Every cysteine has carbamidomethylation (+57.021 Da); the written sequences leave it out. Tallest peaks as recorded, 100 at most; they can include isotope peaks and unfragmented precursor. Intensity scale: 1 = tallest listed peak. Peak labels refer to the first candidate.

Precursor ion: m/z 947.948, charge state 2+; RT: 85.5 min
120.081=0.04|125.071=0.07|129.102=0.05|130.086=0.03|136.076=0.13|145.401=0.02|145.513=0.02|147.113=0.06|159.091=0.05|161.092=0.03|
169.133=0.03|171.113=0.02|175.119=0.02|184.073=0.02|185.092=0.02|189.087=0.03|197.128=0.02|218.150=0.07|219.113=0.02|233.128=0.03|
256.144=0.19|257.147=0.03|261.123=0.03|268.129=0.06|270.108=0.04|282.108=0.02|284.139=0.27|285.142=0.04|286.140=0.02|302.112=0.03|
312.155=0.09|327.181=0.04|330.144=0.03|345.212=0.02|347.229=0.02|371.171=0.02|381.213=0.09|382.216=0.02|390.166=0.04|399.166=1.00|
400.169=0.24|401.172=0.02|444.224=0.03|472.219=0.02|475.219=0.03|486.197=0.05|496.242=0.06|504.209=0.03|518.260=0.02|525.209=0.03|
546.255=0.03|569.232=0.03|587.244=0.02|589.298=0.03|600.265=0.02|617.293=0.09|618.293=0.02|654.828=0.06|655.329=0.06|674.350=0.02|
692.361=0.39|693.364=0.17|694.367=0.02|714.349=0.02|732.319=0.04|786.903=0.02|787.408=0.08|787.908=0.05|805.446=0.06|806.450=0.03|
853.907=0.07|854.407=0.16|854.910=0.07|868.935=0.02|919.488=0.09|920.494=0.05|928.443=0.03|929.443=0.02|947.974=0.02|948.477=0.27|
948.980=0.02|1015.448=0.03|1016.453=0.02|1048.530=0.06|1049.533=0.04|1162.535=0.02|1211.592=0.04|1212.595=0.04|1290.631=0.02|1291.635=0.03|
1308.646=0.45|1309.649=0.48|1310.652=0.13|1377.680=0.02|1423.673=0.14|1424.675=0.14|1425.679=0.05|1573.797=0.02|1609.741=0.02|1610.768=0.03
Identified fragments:
| m/z | ion |
|---|---|
| 147.113 | y1 +K |
| 218.150 | y2 +A |
| 381.213 | y3 +Y |
| 496.242 | y4 +D |
| 692.361 | y6 +PV |
| 805.446 | y7 +L |
| 919.488 | y8 +N |
| 1048.530 | y9 +E |
| 1211.592 | y10 +Y |
| 1308.646 | y11 +P |
| 654.828 | y11^2 |
| 1423.673 | y12 +D |
| 1609.741 | y13 +W |
| 853.907 | y14^2 +P |
| 189.087 | b2 +TS |
| 286.140 | b3 +P |
| 472.219 | b4 +W |
| 587.244 | b5 +D |
| 129.102 | y1-H2O |
| 130.086 | y1-NH3 |
| 674.350 | y6-H2O |
| 1290.631 | y11-H2O |
| 268.129 | b3-H2O |
| 569.232 | b5-H2O |
| 161.092 | a2 |
| 444.224 | a4 |
| 312.155 | int. PVD |
| 371.171 | int. SPW |
| 390.166 | int. PYE |
| 399.166 | int. PWD |
| 475.219 | int. PVDY |
| 486.197 | int. SPWD |
| 504.209 | int. PYEN |
| 546.255 | int. PVDYA |
| 617.293 | int. PYENL |
| 714.349 | int. PYENLP |
| 136.076 | imm Y |
| 159.091 | imm W |
| 382.216 | y3 M+1 |
| 400.169 | int. PWD M+1 |
| 401.172 | int. PWD M+2 |
| 618.293 | int. PYENL M+1 |
| 655.329 | y11^2 M+1 |
| 693.364 | y6 M+1 |
| 694.367 | y6 M+2 |
| 806.450 | y7 M+1 |
| 920.494 | y8 M+1 |
| 1049.533 | y9 M+1 |
| 1212.595 | y10 M+1 |
| 1291.635 | y11-H2O M+1 |
| 1309.649 | y11 M+1 |
| 1310.652 | y11 M+2 |
| 1424.675 | y12 M+1 |
| 1425.679 | y12 M+2 |
Top hit: TSPWDPYENLPVDYAK [firm]
Formula: C88H123N19O28 | Calculated monoisotopic mass: 1893.8785 Da | Backbone bonds with an ion: 13 of 15 | Source protein: Uncharacterized conserved protein (A0A0F7SEW1) | Protein positions: 529-544 | Species: Phaffia rhodozyma | Neutral mass: 1893.881 Da | Residues the ladder does not order: T1-S2, P11-V12

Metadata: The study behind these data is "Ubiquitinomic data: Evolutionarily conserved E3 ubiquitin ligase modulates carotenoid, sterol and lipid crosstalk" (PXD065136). Sampled organism(s): Phaffia rhodozyma. Experimental condition: strain: CBS 6938; material: cells; time: 12 h culture; extract: K-ε-GG ubiquitin remnant peptide enrichment. The digesting enzyme was trypsin. Acquisition: HCD on Q Exactive HF-X.